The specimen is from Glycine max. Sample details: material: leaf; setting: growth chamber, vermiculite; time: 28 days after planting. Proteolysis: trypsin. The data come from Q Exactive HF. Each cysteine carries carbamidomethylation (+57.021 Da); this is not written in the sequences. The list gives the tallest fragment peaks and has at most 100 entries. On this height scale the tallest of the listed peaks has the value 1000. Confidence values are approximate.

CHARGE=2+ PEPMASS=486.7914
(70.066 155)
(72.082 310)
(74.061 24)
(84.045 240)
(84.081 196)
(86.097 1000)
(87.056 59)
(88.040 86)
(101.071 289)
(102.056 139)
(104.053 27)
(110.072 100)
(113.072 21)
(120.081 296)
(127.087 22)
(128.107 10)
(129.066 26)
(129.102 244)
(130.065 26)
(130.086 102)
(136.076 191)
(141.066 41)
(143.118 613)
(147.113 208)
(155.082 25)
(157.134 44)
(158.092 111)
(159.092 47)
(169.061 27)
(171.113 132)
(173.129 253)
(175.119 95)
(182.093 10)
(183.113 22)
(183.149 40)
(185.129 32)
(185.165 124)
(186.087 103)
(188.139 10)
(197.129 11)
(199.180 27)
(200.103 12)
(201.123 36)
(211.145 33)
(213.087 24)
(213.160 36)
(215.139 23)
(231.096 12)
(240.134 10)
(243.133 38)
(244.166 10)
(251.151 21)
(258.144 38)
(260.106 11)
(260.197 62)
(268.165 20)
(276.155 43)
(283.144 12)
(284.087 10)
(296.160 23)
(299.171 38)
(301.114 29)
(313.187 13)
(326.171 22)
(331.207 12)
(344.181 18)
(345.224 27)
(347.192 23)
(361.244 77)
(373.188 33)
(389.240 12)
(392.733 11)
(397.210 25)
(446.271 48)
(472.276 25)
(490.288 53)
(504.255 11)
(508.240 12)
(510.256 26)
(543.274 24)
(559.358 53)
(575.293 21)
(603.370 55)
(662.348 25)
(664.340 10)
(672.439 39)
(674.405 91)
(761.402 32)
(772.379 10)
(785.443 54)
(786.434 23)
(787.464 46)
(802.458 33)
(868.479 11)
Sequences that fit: {"GLQALETLK": 0.99}
Theoretical neutral mass: 971.5651 Da
Mass error: +3.2 ppm
Matched intensity: 53%
Measured neutral mass: 971.568 Da
Peaks accounted for:
| m/z | ion |
|---|---|
| 147.113 | y(1) |
| 260.197 | y(2) |
| 361.244 | y(3) |
| 490.288 | y(4) |
| 603.370 | y(5) |
| 674.405 | y(6) |
| 171.113 | b(2) |
| 299.171 | b(3) |
| 129.102 | y(1)-H2O |
| 130.086 | y(1)-NH3 |
| 472.276 | y(4)-H2O |
| 785.443 | y(7)-NH3 |
| 392.733 | y(7)-H2O²⁺ |
| 143.118 | a(2) |
| 313.187 | int(LQA) |
| 326.171 | int(LET-H2O) |
| 344.181 | int(LET) |
| 74.061 | imm T |
| 84.045 | imm E-H2O |
| 84.081 | imm K-NH3 |
| 86.097 | imm L/I |
| 101.071 | imm Q |
| 102.056 | imm E |